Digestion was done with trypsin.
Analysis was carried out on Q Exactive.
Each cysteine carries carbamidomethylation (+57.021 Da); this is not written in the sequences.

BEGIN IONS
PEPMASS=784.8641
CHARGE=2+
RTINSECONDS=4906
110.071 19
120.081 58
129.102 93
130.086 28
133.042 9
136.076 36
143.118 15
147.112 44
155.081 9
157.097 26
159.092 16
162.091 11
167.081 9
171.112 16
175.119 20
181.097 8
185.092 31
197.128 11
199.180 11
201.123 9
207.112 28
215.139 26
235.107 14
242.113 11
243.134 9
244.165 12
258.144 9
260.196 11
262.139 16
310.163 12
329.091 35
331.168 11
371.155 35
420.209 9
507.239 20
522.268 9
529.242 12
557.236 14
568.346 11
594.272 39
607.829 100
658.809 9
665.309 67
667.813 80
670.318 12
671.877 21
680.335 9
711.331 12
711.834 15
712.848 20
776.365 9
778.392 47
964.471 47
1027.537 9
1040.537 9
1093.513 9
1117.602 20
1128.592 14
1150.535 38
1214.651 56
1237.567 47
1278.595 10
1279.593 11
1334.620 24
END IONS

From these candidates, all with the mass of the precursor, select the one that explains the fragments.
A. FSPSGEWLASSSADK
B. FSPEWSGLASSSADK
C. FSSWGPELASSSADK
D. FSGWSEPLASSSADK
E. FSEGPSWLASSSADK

A
For the b and y ions, the match counts are 15 for A, 12 for B, 11 for C, 11 for D and 12 for E.

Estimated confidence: 99%
What each peak is: 120.081 [immonium F], 129.102 [y(1)-H2O], 130.086 [y(1)-NH3], 147.112 [y(1)], 157.097 [int SP-CO], 159.092 [immonium W], 167.081 [int SP-H2O], 185.092 [int SP], 207.112 [a(2)], 235.107 [b(2)], 242.113 [int PSG], 262.139 [y(2)], 371.155 [int PSGE], 420.209 [y(4)], 507.239 [y(5)], 557.236 [int PSGEW], 594.272 [y(6)], 658.809 [y(13)-H2O²⁺], 665.309 [y(7)], 667.813 [y(13)²⁺], 670.318 [int PSGEWL], 711.331 [y(14)²⁺], 711.834 [y(14)²⁺+i], 778.392 [y(8)], 964.471 [y(9)], 1093.513 [y(10)], 1150.535 [y(11)], 1237.567 [y(12)], 1334.620 [y(13)]